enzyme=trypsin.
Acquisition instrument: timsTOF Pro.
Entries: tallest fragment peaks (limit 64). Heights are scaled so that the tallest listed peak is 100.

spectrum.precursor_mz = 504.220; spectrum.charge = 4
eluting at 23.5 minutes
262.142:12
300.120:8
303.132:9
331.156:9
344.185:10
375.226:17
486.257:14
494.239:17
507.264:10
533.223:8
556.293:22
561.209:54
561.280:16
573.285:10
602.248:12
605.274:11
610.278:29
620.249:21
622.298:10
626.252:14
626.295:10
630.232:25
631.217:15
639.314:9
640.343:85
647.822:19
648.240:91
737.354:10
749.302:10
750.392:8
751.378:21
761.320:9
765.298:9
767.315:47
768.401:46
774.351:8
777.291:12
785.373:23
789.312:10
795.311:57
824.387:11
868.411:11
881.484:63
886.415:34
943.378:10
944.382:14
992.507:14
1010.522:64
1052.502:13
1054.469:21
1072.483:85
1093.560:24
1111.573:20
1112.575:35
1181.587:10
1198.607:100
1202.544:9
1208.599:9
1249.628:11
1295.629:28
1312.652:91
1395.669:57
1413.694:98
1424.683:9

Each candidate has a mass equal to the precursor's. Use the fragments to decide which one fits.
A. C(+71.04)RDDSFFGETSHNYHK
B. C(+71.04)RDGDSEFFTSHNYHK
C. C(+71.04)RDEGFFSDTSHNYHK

It's A: C(+71.04)RDDSFFGETSHNYHK. The matched b and y ions number 9 for A, 4 for B and 4 for C.

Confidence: 0.99
Peak assignments:
mz,ion
331.156,b2
561.209,b4
561.280,y4
610.278,y10++
620.249,a5
630.232,b5-H2O
631.217,b5-NH3
648.240,b5
767.315,a6
777.291,b6-H2O
785.373,y6
795.311,b6
868.411,y7-H2O
886.415,y7
1054.469,y9-H2O
1072.483,y9
1202.544,y10-NH3